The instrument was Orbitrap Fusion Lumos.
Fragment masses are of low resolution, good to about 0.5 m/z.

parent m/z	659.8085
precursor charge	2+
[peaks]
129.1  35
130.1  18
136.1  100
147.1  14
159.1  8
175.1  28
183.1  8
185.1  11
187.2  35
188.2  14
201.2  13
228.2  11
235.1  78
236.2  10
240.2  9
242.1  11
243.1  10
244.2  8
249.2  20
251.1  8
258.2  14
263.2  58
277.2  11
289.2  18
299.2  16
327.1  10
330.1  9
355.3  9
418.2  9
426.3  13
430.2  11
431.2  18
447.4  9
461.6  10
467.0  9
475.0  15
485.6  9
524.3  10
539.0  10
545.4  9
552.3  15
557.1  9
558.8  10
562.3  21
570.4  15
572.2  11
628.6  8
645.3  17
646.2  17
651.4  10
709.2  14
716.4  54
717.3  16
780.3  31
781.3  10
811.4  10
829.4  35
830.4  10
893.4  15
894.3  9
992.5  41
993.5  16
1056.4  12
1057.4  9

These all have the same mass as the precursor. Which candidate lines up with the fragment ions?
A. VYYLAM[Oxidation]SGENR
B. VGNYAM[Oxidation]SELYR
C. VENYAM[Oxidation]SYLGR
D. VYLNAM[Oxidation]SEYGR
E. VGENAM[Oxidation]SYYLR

VYYLAM[Oxidation]SGENR, listed as A.

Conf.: 0.99
Peaks accounted for:
Y immonium: 136.1
y1: 175.1
a2: 235.1
b2: 263.2
y2: 289.2
y6 2+: 355.3
y3: 418.2
b3: 426.3
y8 2+: 447.4
y5: 562.3
y6: 709.2
y7: 780.3
y7 M+1: 781.3
y8: 893.4
y8 M+1: 894.3
y9: 1056.4
y9 M+1: 1057.4